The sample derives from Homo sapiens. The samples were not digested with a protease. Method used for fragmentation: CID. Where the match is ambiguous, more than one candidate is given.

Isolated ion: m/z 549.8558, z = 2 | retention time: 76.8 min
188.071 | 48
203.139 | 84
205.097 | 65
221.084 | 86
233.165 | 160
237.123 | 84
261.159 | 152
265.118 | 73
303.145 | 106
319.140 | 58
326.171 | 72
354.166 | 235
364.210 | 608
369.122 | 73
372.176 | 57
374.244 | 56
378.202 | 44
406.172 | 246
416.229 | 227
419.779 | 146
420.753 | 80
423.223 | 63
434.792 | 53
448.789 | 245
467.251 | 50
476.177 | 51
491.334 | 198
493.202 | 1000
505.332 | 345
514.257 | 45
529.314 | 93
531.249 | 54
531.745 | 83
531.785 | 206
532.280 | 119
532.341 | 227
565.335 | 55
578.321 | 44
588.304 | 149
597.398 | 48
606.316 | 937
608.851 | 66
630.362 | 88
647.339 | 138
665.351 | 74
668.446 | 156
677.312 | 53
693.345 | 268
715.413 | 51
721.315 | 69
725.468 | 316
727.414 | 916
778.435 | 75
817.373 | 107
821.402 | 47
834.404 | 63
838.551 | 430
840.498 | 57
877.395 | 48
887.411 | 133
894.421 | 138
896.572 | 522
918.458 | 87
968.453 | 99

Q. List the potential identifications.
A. FLLGPRLVLA - firm, 99%

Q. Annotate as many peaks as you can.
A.
896.572 → b8
838.551 → y8
505.332 → b9^2
725.468 → y7
448.789 → b8^2
233.165 → a2
668.446 → y6
261.159 → b2
419.779 → y8^2
203.139 → y2
374.244 → b3
Likely also present: TYLDLSSNW/2 at m/z 549.76, with y1 205.097, b2 265.118, y2 319.140, b3 378.202, y3 406.172, y4 493.202, b5 606.316, b6 693.345, y6 721.315, y7 834.404, b8 894.421